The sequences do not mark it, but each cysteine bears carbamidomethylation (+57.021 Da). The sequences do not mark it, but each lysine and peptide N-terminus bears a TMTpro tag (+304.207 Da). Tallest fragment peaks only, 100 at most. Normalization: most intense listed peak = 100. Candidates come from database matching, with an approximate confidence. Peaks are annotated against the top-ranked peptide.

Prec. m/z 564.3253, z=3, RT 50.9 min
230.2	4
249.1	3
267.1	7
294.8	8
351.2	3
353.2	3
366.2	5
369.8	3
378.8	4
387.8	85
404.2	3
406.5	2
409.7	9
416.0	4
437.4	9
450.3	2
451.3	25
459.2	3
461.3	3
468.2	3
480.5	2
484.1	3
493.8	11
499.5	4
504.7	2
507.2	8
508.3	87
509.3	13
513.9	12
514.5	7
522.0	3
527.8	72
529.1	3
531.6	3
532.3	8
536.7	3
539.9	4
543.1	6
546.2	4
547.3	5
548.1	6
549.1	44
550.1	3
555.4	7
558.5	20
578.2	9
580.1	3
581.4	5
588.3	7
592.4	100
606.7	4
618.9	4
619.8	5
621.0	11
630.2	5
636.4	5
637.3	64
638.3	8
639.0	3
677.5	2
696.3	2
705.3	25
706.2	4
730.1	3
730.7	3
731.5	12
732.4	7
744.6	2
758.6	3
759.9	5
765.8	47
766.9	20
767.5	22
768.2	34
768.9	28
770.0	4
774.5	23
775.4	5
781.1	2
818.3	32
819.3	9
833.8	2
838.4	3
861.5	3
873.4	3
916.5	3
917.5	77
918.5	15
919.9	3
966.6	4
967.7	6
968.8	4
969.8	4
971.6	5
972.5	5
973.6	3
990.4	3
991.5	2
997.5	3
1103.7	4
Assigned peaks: y1+ +K 451.3, y2+ +G 508.3, y3+ +E 637.3, y4+ +H 774.5, y4++ 387.8, y5+ +V 873.4, y5++ 437.4, y6++ +I 493.8, b2+ +GV 461.3, b4+ +S(fo)E 705.3, b5+ +I 818.3, b5++ 409.7, b6+ +V 917.5, b7++ +H 527.8, b8++ +E 592.4, b9++ +G 621.0, y2+ iso1 509.3, y3+ iso1 638.3, b4+ iso1 706.2, y4+ iso1 775.4, b5+ iso1 819.3, b6+ iso1 918.5
Candidates, best first:
1. GVS(fo)EIVHEGK, probability 85%
2. anything else, probability 15%
Modified residues: formylation on S3
Elemental formula: C62[13C]14H125N15[15N]4O23
Calculated monoisotopic mass: 1689.9547 Da
Mass error: -0.4 ppm
Backbone bonds with an ion: 7 of 9
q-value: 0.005
From protein: Fatty acid-binding protein, liver (Fabp1, P12710)
Neutral mass: 1689.954 Da

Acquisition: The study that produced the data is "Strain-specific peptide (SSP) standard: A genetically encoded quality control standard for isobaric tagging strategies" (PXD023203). The sample is from Mus musculus. Experimental condition: material: liver; mixed channels: liver from 8 mouse strains (129S1/SvImJ, A/J, C57BL/6J, CAST/EiJ, NOD/ShiLtJ, NZO/HlLtJ, PWK/PhJ, WSB/EiJ). Protein cleavage by trypsin. Run on Orbitrap Eclipse, fragmented with CID. Expect fragment mass errors of up to 0.5 m/z.